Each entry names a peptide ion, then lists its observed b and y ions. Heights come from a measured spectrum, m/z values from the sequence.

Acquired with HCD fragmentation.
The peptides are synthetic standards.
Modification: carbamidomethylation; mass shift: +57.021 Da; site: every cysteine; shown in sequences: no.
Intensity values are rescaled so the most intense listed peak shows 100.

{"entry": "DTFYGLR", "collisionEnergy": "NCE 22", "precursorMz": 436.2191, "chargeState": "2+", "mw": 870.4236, "peaks": {"175.119": [4, "y1"],"217.082": [33, "b2"],"288.203": [2, "y2"],"328.182": [20, "y5 2+"],"345.224": [43, "y3"],"364.150": [7, "b3"],"378.706": [3, "y6 2+"],"508.288": [83, "y4"],"527.214": [1, "b4"],"655.356": [100, "y5"]}}

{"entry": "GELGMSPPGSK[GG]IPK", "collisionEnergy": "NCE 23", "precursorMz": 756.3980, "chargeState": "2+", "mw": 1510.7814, "peaks": {"147.113": [1, "y1"],"187.071": [4, "b2"],"244.166": [18, "y2"],"300.155": [5, "b3"],"357.177": [8, "b4"],"357.250": [2, "y3"],"469.277": [15, "y8 2+"],"488.217": [11, "b5"],"512.793": [7, "y9 2+"],"575.249": [27, "b6"],"578.313": [2, "y10 2+"],"606.824": [9, "y11 2+"],"663.366": [20, "y12 2+"],"672.302": [4, "b7"],"686.420": [2, "y5"],"727.887": [2, "y13 2+"],"743.441": [2, "y6"],"840.494": [12, "y7"],"937.547": [100, "y8"],"1024.579": [42, "y9"],"1155.619": [6, "y10"],"1212.641": [7, "y11"],"1268.630": [15, "b12"]}}

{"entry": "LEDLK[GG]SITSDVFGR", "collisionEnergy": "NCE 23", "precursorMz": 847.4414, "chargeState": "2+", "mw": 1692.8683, "peaks": {"175.119": [4, "y1"],"232.140": [18, "y2"],"243.134": [5, "b2"],"358.161": [19, "b3"],"379.209": [25, "y3"],"471.245": [20, "b4"],"478.277": [12, "y4"],"593.304": [11, "y5"],"612.323": [13, "y10 2+"],"668.865": [23, "y11 2+"],"680.336": [27, "y6"],"713.383": [61, "b5"],"726.378": [58, "y12 2+"],"781.384": [58, "y7"],"790.899": [26, "y13 2+"],"800.415": [15, "b6"],"894.468": [24, "y8"],"913.499": [27, "b7"],"981.500": [100, "y9"],"1014.547": [14, "b8"],"1101.579": [5, "b9"],"1216.606": [6, "b10"],"1223.638": [24, "y10"],"1315.674": [11, "b11"],"1336.722": [3, "y11"],"1451.749": [4, "y12"],"1462.742": [7, "b12"]}}

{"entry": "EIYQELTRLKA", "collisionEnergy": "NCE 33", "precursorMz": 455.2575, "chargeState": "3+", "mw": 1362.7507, "peaks": {"218.150": [26, "y2"],"243.134": [20, "b2"],"294.695": [15, "y5 2+"],"331.234": [9, "y3"],"351.237": [17, "y6 2+"],"415.758": [28, "y7 2+"],"479.788": [22, "y8 2+"],"487.335": [22, "y4"],"561.319": [41, "y9 2+"],"588.383": [76, "y5"],"701.467": [65, "y6"],"830.509": [100, "y7"],"958.568": [13, "y8"]}}

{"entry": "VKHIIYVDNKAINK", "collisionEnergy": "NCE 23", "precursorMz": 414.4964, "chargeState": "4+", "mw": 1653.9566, "peaks": {"147.113": [6, "y1"],"223.142": [3, "y4 2+"],"228.171": [4, "b2"],"239.660": [3, "b4 2+"],"261.156": [8, "y2"],"287.190": [4, "y5 2+"],"296.202": [22, "b5 2+"],"344.211": [100, "y6 2+"],"355.529": [4, "y9 3+"],"365.230": [11, "b3"],"374.240": [9, "y3"],"377.734": [7, "b6 2+"],"393.224": [6, "y10 3+"],"401.725": [9, "y7 2+"],"404.236": [2, "b10 3+"],"427.268": [6, "b7 2+"],"427.915": [4, "b11 3+"],"430.919": [3, "y11 3+"],"445.277": [21, "y4"],"451.259": [15, "y8 2+"],"476.605": [6, "y12 3+"],"478.314": [18, "b4"],"484.782": [43, "b8 2+"],"519.303": [17, "y13 3+"],"532.790": [48, "y9 2+"],"541.803": [2, "b9 2+"],"573.372": [1, "y5"],"589.332": [7, "y10 2+"],"591.398": [3, "b5"],"605.851": [1, "b10 2+"],"641.369": [2, "b11 2+"],"645.874": [1, "y11 2+"],"714.404": [2, "y12 2+"],"754.461": [1, "b6"],"802.442": [3, "y7"]}}

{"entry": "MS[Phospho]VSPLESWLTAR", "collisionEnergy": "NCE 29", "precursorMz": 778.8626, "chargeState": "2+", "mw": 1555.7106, "peaks": {"175.119": [3, "y1"],"246.156": [3, "y2"],"299.046": [5, "b2"],"347.204": [10, "y3"],"398.115": [1, "b3"],"460.288": [6, "y4"],"485.147": [3, "b4"],"536.793": [43, "y9 2+"],"580.309": [13, "y10 2+"],"646.367": [7, "y5"],"733.399": [25, "y6"],"862.442": [23, "y7"],"975.526": [9, "y8"],"1072.579": [100, "y9"],"1159.611": [40, "y10"],"1258.679": [5, "y11"],"1425.677": [1, "y12"]}}

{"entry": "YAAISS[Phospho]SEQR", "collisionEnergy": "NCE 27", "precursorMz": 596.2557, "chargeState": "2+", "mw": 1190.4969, "peaks": {"175.119": [7, "y1"],"235.108": [92, "b2"],"303.178": [6, "y2"],"306.145": [100, "b3"],"419.229": [7, "b4"],"432.220": [5, "y3"],"443.687": [5, "y7 2+"],"686.250": [9, "y5"],"773.283": [96, "y6"],"886.367": [34, "y7"],"957.404": [58, "y8"],"1028.441": [18, "y9"]}}